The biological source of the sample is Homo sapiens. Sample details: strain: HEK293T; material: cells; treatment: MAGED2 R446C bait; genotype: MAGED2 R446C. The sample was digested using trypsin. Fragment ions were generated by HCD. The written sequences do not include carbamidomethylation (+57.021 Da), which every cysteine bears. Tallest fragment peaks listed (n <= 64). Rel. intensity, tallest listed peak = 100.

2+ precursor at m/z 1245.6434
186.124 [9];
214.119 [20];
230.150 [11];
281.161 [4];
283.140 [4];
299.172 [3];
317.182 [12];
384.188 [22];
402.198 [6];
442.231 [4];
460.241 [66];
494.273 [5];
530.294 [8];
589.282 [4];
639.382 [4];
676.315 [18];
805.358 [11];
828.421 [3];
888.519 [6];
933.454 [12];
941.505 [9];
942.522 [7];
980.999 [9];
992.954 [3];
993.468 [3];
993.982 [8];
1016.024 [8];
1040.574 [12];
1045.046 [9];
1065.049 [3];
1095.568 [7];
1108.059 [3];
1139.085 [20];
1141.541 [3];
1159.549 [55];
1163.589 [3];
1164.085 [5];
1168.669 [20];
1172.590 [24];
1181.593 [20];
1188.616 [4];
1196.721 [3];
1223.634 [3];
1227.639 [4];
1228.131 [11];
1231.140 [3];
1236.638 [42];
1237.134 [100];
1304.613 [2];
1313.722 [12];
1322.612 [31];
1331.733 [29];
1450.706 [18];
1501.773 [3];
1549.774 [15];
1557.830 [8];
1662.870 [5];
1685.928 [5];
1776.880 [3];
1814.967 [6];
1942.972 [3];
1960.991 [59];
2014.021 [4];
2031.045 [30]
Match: NVSTKPSNIVKYPEKESEPSEK
Match confidence: secure
Could also be: n/a
Mods: none; Calculated monoisotopic mass: 2489.2649 Da; Precursor error: +2.9 ppm; Intensity explained: 90%; Cleavages seen: 17 of 21; Protein's organism: Homo sapiens; Neutral mass: 2489.272 Da
Fragment annotation: 460.24 (y4), 589.28 (y5), 676.32 (y6), 805.36 (y7), 933.45 (y8), 1159.55 (y10), 1322.61 (y11), 1450.71 (y12), 1549.77 (y13), 1662.87 (y14), 1960.99 (y17), 981.00 (y17^2+), 1045.05 (y18^2+), 1095.57 (y19^2+), 1139.09 (y20^2+), 1188.62 (y21^2+), 214.12 (b2), 402.20 (b4), 530.29 (b5), 828.42 (b8), 941.51 (b9), 1040.57 (b10), 1168.67 (b11), 1331.73 (b12), 1557.83 (b14), 1685.93 (b15), 1814.97 (b16), 2031.05 (b18), 1016.02 (b18^2+), 1108.06 (b20^2+), 1172.59 (b21^2+), 442.23 (y4-H2O), 1141.54 (y10-H2O), 1304.61 (y11-H2O), 1942.97 (y17-H2O), 283.14 (b3-H2O), 384.19 (b4-H2O), 1313.72 (b12-H2O), 2014.02 (b18-NH3), 1163.59 (b21-H2O^2+), 1164.09 (b21-NH3^2+), 186.12 (a2), 1236.64 (precursor-H2O^2+), 1237.13 (precursor-NH3^2+), 230.15 (int(TK)), 299.17 (int(STK-H2O)), 317.18 (int(STK)), 639.38 (int(PSNIVK))